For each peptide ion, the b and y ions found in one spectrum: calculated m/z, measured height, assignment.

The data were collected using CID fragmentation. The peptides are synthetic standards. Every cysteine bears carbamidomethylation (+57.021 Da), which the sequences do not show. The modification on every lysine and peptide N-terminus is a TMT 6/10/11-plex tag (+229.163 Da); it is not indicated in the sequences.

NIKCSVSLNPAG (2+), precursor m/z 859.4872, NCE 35
1474.845/60 "b9";
1360.802/40 "b8";
1247.718/20 "b7";
1160.686/30 "b6";
821.971/90 "b11^2+";
814.555/70 "b3";
786.453/220 "b10^2+";
744.389/30 "y8";
737.926/1000 "b9^2+";
680.905/130 "b8^2+";
657.357/10 "y7";
624.363/120 "b7^2+";
580.847/70 "b6^2+";
457.297/30 "b2";
358.172/20 "y4";
344.213/20 "b1"

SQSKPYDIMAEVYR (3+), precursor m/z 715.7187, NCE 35
1256.598/110 "y10";
1159.545/10 "y9";
996.482/360 "y8";
986.604/100 "b5";
914.977/30 "y13^2+";
904.487/150 "b12^2+";
889.551/30 "b4";
881.455/410 "y7";
854.953/470 "b11^2+";
850.948/70 "y12^2+";
807.432/20 "y11^2+";
790.431/150 "b10^2+";
768.371/70 "y6";
754.913/150 "b9^2+";
689.393/190 "b8^2+";
637.330/50 "y5";
632.851/1000 "b7^2+";
628.803/20 "y10^2+";
575.337/70 "b6^2+";
566.293/20 "y4";
532.293/30 "b3";
445.261/220 "b2";
437.251/90 "y3";
317.202/20 "b1"

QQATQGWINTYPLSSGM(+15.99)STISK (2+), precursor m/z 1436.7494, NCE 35
1843.967/130 "y15";
1817.938/87 "b14";
1730.883/391 "y14";
1617.822/130 "b12";
1616.840/87 "y13";
1520.770/739 "b11";
1515.793/217 "y12";
1357.706/391 "b10";
1352.729/1000 "y11";
1258.139/261 "y21^2+";
1256.658/391 "b9";
1255.677/43 "y10";
1142.592/913 "y9";
1055.560/130 "y8";
1029.531/609 "b7";
968.528/87 "y7";
843.452/304 "b6";
786.431/348 "b5";
764.472/130 "y5";
677.440/87 "y4";
658.372/174 "b4";
576.392/87 "y3";
557.324/130 "b3";
486.287/130 "b2";
463.308/130 "y2"